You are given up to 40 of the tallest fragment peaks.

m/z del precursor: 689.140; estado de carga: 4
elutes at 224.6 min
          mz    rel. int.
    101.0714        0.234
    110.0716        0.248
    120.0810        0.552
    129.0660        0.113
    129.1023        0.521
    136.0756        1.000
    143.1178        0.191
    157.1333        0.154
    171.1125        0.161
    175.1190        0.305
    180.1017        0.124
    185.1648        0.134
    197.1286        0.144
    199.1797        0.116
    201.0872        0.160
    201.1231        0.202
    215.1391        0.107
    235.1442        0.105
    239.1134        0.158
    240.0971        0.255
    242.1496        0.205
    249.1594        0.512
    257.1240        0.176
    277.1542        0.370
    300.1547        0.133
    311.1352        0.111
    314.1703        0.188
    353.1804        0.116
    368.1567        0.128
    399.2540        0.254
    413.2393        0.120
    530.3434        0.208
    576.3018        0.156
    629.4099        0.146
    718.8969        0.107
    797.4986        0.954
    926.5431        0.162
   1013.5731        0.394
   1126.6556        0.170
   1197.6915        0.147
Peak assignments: 175.12 y1, 530.34 y4, 629.41 y5, 797.50 y7, 399.25 y7++, 926.54 y8, 1013.57 y9, 1126.66 y10, 1197.69 y11, 277.15 b2, 576.30 b5, 718.90 y13-NH3++, 249.16 a2, 143.12 int. VA-CO, 171.11 int. VA, 201.09 int. AE, 201.12 int. LS, 242.15 int. IQ, 257.12 int. QQ, 300.15 int. VAE, 314.17 int. AEL, 413.24 int. VAEL, 101.07 imm. Q, 136.08 imm. Y
Assignment: IYVAELIQQLQQQALSEPAVVQKR at M+1, 0.90
Elemental formula: C123H206N34O37; Calculated mass: 2751.5283 Da; Share of listed intensity explained: 68%; Protein match: Large ribosomal subunit protein bL28m (MRPL28, Q13084); Protein positions: 229-252; Organism: Homo sapiens; Order not shown by the fragments: I1-Y2, V3-E5, L6-Q13, P18-A19, V21-K23

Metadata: The analysed material came from Homo sapiens. Sample conditions: material: primary fibroblasts; treatment: untreated control; extract: cytoplasmic fraction; method: LC-MS/MS data-dependent, Q Exactive, label-free. The proteins were cleaved with trypsin. Ions fragmented via HCD.